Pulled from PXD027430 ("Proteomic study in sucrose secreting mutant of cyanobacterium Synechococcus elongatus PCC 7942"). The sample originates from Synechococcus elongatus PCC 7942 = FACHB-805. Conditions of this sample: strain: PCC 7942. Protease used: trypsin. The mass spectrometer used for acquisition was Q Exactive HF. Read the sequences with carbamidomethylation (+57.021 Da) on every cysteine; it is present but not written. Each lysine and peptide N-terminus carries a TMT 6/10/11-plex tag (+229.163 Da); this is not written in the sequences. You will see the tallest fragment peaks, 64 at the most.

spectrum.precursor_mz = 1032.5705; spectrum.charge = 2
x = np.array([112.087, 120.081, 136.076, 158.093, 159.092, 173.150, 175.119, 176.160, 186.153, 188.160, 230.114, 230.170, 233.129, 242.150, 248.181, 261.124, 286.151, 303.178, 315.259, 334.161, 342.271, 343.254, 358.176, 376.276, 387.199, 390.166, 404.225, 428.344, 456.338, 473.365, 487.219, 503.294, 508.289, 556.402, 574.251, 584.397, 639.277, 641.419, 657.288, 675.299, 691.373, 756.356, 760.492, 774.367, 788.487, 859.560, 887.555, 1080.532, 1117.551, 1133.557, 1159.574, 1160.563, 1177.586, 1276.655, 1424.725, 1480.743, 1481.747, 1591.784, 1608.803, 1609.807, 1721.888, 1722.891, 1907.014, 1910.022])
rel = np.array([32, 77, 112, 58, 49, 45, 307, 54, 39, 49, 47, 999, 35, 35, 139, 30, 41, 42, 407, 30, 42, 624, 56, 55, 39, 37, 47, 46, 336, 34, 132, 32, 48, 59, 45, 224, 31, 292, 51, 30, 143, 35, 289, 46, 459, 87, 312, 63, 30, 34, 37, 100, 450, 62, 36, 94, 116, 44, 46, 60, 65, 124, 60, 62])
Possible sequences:
1. ILQGFVPPYESTVTQR	0.99
Modifications: only the fixed ones
Elemental formula: C92[13C]4H151N22[15N]O27
Theoretical neutral mass: 2063.1254 Da
Error: +0.5 ppm
Residues the ladder does not order: P8-E10, S11-T12
What each peak is: 112.09 Imm-R-NH3; 120.08 Imm-F; 136.08 Imm-Y; 158.09 y1-NH3; 175.12 y1; 230.11 int. TQ; 230.17 intact tag; 233.13 int. PY-CO; 242.15 int. LQ; 261.12 int. PY; 286.15 y2-NH3; 303.18 y2; 315.26 a1; 343.25 b1; 358.18 int. PPY; 387.20 y3-NH3; 390.17 int. PYE; 404.23 y3; 428.34 a2; 456.34 b2; 487.22 int. PPYE; 503.29 y4; 556.40 a3; 574.25 int. PPYES; 584.40 b3; 641.42 b4; 675.30 int. PPYEST; 691.37 y6; 760.49 a5; 788.49 b5; 859.56 a6; 887.56 b6; 1080.53 y9; 1159.57 y10-H2O; 1160.56 y10-NH3; 1177.59 y10; 1276.66 y11; 1480.74 y13; 1481.75 y13+i; 1591.78 y14-NH3; 1608.80 y14; 1609.81 y14+i; 1721.89 y15; 1722.89 y15+i